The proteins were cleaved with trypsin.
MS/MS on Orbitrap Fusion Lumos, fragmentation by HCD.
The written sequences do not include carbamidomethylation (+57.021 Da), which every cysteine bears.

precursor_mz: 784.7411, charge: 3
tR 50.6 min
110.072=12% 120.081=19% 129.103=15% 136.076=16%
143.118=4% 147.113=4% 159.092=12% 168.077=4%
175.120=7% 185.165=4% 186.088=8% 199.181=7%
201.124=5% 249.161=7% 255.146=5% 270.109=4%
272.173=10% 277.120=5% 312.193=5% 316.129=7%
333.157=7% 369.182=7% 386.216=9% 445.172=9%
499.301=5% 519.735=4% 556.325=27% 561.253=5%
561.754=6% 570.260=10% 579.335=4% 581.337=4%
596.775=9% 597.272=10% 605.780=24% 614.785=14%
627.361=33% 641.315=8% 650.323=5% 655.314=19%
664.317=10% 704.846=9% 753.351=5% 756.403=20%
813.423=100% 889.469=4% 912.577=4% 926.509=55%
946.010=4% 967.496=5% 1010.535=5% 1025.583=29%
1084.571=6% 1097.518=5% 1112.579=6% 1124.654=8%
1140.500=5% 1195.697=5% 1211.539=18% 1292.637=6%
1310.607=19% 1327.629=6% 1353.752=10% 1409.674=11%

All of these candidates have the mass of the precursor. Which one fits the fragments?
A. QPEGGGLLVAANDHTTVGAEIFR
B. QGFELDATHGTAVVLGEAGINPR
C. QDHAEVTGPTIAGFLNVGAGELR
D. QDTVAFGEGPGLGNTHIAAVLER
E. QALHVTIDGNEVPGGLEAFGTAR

The answer is B, QGFELDATHGTAVVLGEAGINPR. Matched b and y ions by option: 2 for A, 22 for B, 2 for C, 2 for D and 2 for E.

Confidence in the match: 99%
Marked peaks: 110.072 (imm(H)); 120.081 (imm(F)); 168.077 (b2-18); 175.120 (y1); 186.088 (b2); 255.146 (y2-17); 272.173 (y2); 277.120 (int(FE)); 316.129 (b3-17); 333.157 (b3); 386.216 (y3); 445.172 (b4-17); 499.301 (y4); 519.735 (b10-18^2); 556.325 (y5); 570.260 (b11-18^2); 605.780 (b12-18^2); 614.785 (b12^2); 627.361 (y6); 655.314 (b13-18^2); 664.317 (b13^2); 704.846 (b14-18^2); 756.403 (y7); 813.423 (y8); 889.469 (y18^2); 926.509 (y9); 946.010 (y19^2); 1010.535 (y20^2); 1025.583 (y10); 1112.579 (y22^2); 1124.654 (y11); 1140.500 (b11-17); 1195.697 (y12); 1211.539 (b12-17); 1310.607 (b13-17); 1327.629 (b13); 1353.752 (y14); 1409.674 (b14-17)